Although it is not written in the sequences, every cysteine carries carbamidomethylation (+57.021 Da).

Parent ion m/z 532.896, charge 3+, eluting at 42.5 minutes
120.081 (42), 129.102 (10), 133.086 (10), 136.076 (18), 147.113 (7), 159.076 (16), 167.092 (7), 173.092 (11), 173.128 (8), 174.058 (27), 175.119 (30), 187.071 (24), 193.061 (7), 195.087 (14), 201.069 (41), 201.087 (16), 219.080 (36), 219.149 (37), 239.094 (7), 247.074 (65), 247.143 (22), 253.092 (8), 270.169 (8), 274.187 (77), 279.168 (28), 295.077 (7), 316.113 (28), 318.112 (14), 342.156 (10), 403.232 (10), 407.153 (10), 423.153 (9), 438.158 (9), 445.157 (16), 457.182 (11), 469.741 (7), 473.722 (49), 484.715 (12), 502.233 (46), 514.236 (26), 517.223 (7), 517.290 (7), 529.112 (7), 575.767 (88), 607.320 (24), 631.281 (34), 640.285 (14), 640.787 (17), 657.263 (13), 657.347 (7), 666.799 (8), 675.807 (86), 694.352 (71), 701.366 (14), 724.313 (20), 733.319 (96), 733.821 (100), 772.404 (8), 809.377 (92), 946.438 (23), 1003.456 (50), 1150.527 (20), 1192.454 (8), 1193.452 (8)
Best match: MDAEFGHDSGFEVR
Confidence: firm
Mods: none
Formula: C68H97N19O24S
Calculated monoisotopic mass: 1595.6675 Da
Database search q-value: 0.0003
Protein match: Amyloid-beta precursor protein (App, P12023)
Taxon: Mus musculus
Order not shown by the fragments: G10-F11
Fragment ions: 733.821 y13 2+ iso1; 733.319 y13 2+; 809.377 y7; 575.767 y10 2+; 675.807 y12 2+; 274.187 y2; 694.352 y6; 247.074 b2; 1003.456 y9; 473.722 y8 2+; 502.233 y9 2+; 120.081 F immonium; 219.080 a2; 631.281 y11-H2O 2+; 175.119 y1; 316.113 int(DAE); 607.320 y5; 187.071 int(DA); 946.438 y8; 1150.527 y10; 724.313 y13-H2O 2+; 640.787 y11 2+ iso1; 159.076 int(DA-CO); 201.087 int(AE); 640.285 y11 2+; 195.087 int(GH); 318.112 b3; 457.182 int(FGHD); 173.092 int(AE-CO); 403.232 y3; 407.153 int(DSGF); 342.156 int(FGH); 253.092 int(HD); 666.799 y12-H2O 2+; 167.092 int(GH-CO)

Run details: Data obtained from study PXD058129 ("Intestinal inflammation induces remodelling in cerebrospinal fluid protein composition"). The analysed material came from Mus musculus. The protease here was trypsin. For these measurements the instrument was Q Exactive.